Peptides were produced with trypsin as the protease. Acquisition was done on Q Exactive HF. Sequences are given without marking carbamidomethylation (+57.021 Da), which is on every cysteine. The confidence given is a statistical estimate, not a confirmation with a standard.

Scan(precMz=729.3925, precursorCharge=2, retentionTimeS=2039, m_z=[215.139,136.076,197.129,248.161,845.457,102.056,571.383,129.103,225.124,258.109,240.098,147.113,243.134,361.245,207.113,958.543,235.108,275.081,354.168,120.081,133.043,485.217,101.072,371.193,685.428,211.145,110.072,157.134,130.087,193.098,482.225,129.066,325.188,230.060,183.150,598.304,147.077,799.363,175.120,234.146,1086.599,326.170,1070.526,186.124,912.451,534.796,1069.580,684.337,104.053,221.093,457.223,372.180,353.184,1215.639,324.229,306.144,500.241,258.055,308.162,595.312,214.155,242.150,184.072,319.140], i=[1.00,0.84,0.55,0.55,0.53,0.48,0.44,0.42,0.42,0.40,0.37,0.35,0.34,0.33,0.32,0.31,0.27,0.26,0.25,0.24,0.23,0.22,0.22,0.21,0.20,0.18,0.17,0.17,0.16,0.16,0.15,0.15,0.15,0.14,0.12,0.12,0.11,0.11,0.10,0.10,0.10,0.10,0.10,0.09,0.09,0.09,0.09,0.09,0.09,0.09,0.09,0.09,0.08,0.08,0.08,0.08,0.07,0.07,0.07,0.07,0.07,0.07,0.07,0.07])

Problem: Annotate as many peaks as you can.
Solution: immonium Q (101.07); a1 (102.06); y1-18 (129.10); y1-17 (130.09); immonium C(cam) (133.04); y1 (147.11); internal PI-28 (183.15); internal PI (211.15); internal QI-28 (214.16); a2 (215.14); b2-18 (225.12); internal EQ-18 (240.10); internal QI (242.15); b2 (243.13); y2 (248.16); internal EQ (258.11); internal CN (275.08); internal PII (324.23); internal NPI (325.19); internal LEQ-18 (353.18); b3-18 (354.17); y3 (361.25); internal LEQ (371.19); b3 (372.18); b4-18 (482.23); internal ICNP (485.22); b4 (500.24); y9-18(2+) (534.80); y5 (571.38); b5-18 (595.31); y6 (685.43); y7 (845.46); y8 (958.54); y9-17 (1069.58); y9 (1086.60); y10 (1215.64)

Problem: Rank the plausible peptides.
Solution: ELEQICNPIITK, 0.99

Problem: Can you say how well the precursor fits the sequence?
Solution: The theoretical value, m/z 729.3871, yields a relative error of +7.5 ppm.

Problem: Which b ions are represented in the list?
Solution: b2, b3 and b4.

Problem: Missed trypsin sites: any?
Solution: None were missed.

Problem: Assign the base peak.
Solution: The ion a2 gives the peak at m/z 215.139; it corresponds to the first 2 residues (EL), charge 1+, minus CO.